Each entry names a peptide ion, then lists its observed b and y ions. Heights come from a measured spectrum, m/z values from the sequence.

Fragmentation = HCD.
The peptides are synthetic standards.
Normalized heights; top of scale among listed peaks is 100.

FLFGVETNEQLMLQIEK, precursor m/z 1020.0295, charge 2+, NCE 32
147.113	17.0 = y1+
261.160	100.0 = b2+
276.155	27.0 = y2+
389.239	53.0 = y3+
408.228	14.0 = b3+
465.250	34.0 = b4+
517.298	54.0 = y4+
564.318	14.0 = b5+
630.382	58.0 = y5+
693.361	7.0 = b6+
761.423	53.0 = y6+
794.408	5.0 = b7+
874.507	35.0 = y7+
889.953	8.0 = y15++
908.451	2.0 = b8+
1002.565	26.0 = y8+
1037.494	6.0 = b9+
1131.608	24.0 = y9+
1165.552	2.0 = b10+
1245.651	33.0 = y10+
1278.636	5.0 = b11+
1346.698	50.0 = y11+
1409.677	2.0 = b12+
1475.741	53.0 = y12+
1574.809	8.0 = y13+
1631.831	12.0 = y14+
1778.899	2.0 = y15+

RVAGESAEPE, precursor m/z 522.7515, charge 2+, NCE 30
148.060	4.0 = y1+
245.113	100.0 = y2+
513.278	3.0 = b5+
600.310	3.0 = b6+
671.347	10.0 = b7+
800.390	83.0 = b8+

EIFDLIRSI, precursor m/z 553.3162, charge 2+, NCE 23
132.102	4.0 = y1+
219.134	17.0 = y2+
243.134	40.0 = b2+
375.235	50.0 = y3+
390.202	5.0 = b3+
432.253	26.0 = y7++
488.319	61.0 = y4+
505.229	6.0 = b4+
601.403	35.0 = y5+
618.313	4.0 = b5+
716.430	51.0 = y6+
863.499	100.0 = y7+
887.499	7.0 = b7+
974.531	3.0 = b8+

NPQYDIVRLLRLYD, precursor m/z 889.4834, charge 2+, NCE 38
212.103	20.7 = b2+
297.108	17.2 = y2+
340.162	41.4 = b3+
503.225	6.9 = b4+
524.319	6.9 = y8++
566.293	13.8 = y4+
580.861	100.0 = y9++
618.252	13.8 = b5+
638.375	6.9 = y10++
679.377	10.3 = y5+
684.891	41.4 = b11++
741.433	13.8 = b12++
783.936	6.9 = y12++
792.461	24.1 = y6+
822.965	27.6 = b13++
832.462	72.4 = y13++
986.505	6.9 = b8+
1212.674	10.3 = b10+

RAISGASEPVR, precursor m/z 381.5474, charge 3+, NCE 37
175.119	53.0 = y1+
186.124	14.0 = y3++
228.146	11.0 = b2+
274.187	18.0 = y2+
341.230	10.0 = b3+
371.240	100.0 = y3+
428.262	11.0 = b4+
485.283	62.0 = b5+
500.283	8.0 = y4+
556.320	17.0 = b6+
587.315	21.0 = y5+
643.352	6.0 = b7+
658.352	2.0 = y6+
715.373	2.0 = y7+

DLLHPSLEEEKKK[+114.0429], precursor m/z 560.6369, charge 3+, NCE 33
229.118	32.0 = b2+
240.134	2.0 = b4++
259.176	2.0 = y3++
261.156	13.0 = y1+
323.698	2.0 = y4++
342.202	4.0 = b3+
388.219	3.0 = y5++
388.719	1.0 = b7++
389.251	13.0 = y2+
452.740	3.0 = y6++
453.240	1.0 = b8++
479.261	26.0 = b4+
509.282	5.0 = y7++
517.346	10.0 = y3+
552.798	10.0 = y8++
576.314	1.0 = b5+
601.325	100.0 = y9++
646.388	9.0 = y4+
663.346	8.0 = b6+
669.854	31.0 = y10++
710.378	3.0 = b12++
726.396	10.0 = y11++
775.431	11.0 = y5+
776.430	10.0 = b7+
904.473	7.0 = y6+
905.473	9.0 = b8+
1017.557	4.0 = y7+
1034.515	3.0 = b9+
1104.589	6.0 = y8+
1163.558	2.0 = b10+
1201.642	11.0 = y9+

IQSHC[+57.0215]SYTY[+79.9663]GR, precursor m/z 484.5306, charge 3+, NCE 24
175.119	2.0 = y1+
232.140	4.0 = y2+
242.150	15.0 = b2+
288.613	7.0 = y4++
313.639	4.0 = b5++
357.155	4.0 = b6++
370.144	4.0 = y5++
438.687	3.0 = b7++
466.241	2.0 = b4+
475.170	21.0 = y3+
493.676	6.0 = y7++
562.205	15.0 = y8++
576.218	36.0 = y4+
605.721	100.0 = y9++
669.750	38.0 = y10++
713.304	6.0 = b6+
739.281	13.0 = y5+
826.313	11.0 = y6+
876.367	2.0 = b7+
986.344	9.0 = y7+

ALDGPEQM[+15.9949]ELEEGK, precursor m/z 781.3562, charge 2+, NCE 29
147.113	12.0 = y1+
185.128	52.0 = b2+
204.134	77.0 = y2+
300.155	20.0 = b3+
333.177	52.0 = y3+
357.177	9.0 = b4+
426.194	2.0 = y7++
462.219	49.0 = y4+
490.224	2.0 = y8++
575.304	33.0 = y5+
583.272	5.0 = b6+
603.271	100.0 = y10++
631.782	50.0 = y11++
689.296	19.0 = y12++
704.346	36.0 = y6+
711.331	5.0 = b7+
745.838	7.0 = y13++
851.382	48.0 = y7+
858.366	4.0 = b8+
979.440	35.0 = y8+
987.409	6.0 = b9+
1100.493	2.0 = b10+
1108.483	20.0 = y9+
1205.535	35.0 = y10+
1262.557	36.0 = y11+
1377.584	34.0 = y12+

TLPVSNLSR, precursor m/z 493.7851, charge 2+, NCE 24
215.139	9.0 = b2+
386.719	100.0 = y7++
576.310	10.0 = y5+
675.378	3.0 = y6+
772.431	34.0 = y7+

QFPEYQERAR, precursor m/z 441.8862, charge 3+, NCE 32
175.119	6.0 = y1+
201.632	1.0 = y3++
246.156	2.0 = y2+
276.134	1.0 = b2+
330.183	2.0 = y5++
402.257	2.0 = y3+
411.714	25.0 = y6++
476.236	25.0 = y7++
524.762	100.0 = y8++
598.296	4.0 = y9++
822.422	1.0 = y6+

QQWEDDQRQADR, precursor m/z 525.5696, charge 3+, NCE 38
175.119	45.0 = y1+
257.124	4.0 = b2+
290.146	3.0 = y2+
323.175	3.0 = y5++
361.183	8.0 = y3+
387.204	100.0 = y6++
444.718	26.0 = y7++
489.242	12.0 = y4+
502.231	25.0 = y8++
566.753	34.0 = y9++
643.281	3.0 = b10++
659.792	42.0 = y10++